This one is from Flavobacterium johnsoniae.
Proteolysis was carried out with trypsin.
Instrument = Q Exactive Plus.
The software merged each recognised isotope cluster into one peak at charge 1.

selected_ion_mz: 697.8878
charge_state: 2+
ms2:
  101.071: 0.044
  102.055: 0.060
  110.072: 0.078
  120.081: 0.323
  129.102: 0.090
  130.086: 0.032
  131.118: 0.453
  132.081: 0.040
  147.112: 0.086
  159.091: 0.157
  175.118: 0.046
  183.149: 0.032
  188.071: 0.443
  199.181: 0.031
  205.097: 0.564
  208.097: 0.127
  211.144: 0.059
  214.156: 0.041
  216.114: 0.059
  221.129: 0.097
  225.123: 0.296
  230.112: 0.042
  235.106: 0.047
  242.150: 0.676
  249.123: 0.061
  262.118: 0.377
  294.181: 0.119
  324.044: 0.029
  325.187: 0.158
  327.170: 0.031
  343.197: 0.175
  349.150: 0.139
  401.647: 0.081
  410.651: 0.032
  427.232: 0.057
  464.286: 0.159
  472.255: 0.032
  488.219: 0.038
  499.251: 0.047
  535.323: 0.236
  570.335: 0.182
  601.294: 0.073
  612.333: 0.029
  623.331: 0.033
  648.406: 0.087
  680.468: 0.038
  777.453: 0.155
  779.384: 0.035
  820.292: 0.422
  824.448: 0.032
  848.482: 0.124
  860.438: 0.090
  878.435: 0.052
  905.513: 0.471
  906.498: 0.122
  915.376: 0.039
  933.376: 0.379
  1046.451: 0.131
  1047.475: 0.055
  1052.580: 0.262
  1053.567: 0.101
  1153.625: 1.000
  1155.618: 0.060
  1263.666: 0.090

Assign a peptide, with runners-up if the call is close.
LQTFGAEIAGLFK [99%]

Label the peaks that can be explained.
{"101.07": "imm Q", "102.06": "imm E", "120.08": "imm F", "129.10": "y1-H2O", "130.09": "y1-NH3", "147.11": "y1", "205.10": "int. FG", "214.16": "a2", "221.13": "int. TF-CO", "225.12": "b2-NH3", "230.11": "int. QT", "242.15": "b2", "249.12": "int. TF", "294.18": "y2", "325.19": "b3-H2O", "343.20": "b3", "464.29": "y4", "472.26": "b4-H2O", "535.32": "y5", "601.29": "b6-NH3", "648.41": "y6", "777.45": "y7", "848.48": "y8", "905.51": "y9", "1052.58": "y10", "1153.63": "y11", "1263.67": "y12-H2O"}

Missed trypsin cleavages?
The peptide contains none.